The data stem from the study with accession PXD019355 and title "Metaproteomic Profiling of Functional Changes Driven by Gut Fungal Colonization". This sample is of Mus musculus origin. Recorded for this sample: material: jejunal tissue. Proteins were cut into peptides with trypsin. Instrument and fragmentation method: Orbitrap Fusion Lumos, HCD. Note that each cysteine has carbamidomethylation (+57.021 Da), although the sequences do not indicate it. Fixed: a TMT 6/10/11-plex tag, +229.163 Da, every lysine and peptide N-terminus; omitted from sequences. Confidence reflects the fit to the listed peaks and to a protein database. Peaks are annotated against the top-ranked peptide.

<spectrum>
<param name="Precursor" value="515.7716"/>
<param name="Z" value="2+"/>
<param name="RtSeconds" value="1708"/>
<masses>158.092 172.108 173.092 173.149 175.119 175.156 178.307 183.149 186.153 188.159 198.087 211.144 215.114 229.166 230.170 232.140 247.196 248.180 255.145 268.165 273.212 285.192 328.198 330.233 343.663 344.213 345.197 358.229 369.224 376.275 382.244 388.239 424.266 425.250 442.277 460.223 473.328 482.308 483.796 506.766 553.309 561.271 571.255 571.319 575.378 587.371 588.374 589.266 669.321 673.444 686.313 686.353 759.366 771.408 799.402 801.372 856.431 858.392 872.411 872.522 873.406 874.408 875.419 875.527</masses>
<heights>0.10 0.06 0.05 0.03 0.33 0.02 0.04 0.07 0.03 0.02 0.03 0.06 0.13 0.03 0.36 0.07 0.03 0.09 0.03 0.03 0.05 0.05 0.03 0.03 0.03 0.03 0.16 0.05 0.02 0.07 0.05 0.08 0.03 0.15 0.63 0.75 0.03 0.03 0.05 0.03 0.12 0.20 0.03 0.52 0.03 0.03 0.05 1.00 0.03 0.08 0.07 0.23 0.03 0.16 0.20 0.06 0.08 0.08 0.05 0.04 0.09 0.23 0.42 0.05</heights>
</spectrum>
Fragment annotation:
- 175.119: y1 +R
- 232.140: y2 +G
- 442.277: y4 +PL
- 571.319: y5 +E
- 345.197: b1 +D
- 460.223: b2 +D
- 589.266: b3 +E
- 686.313: b4 +P
- 799.402: b5 +L
- 856.431: b6 +G
- 158.092: y1-NH3
- 215.114: y2-NH3
- 328.198: y3-NH3
- 424.266: y4-H2O
- 425.250: y4-NH3
- 553.309: y5-H2O
- 669.321: y6-NH3
- 571.255: b3-H2O
- 561.271: a3
- 771.408: a5
- 506.766: prec-H2O^2
- 183.149: int PL-CO
- 211.144: int PL
- 268.165: int PLG
- 230.170: intact tag
Assignment: DDEPLGR (prob. 99%)
Mods: only the fixed ones
Monoisotopic mass: 1029.5294 Da
Precursor mass error: -0.7 ppm
Bond coverage: 6 of 6
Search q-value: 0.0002
From protein: Peptidyl-prolyl cis-trans isomerase A (Ppia, P17742)
Species: Mus musculus
Observed mass: 1029.529 Da
Order taken from the database: none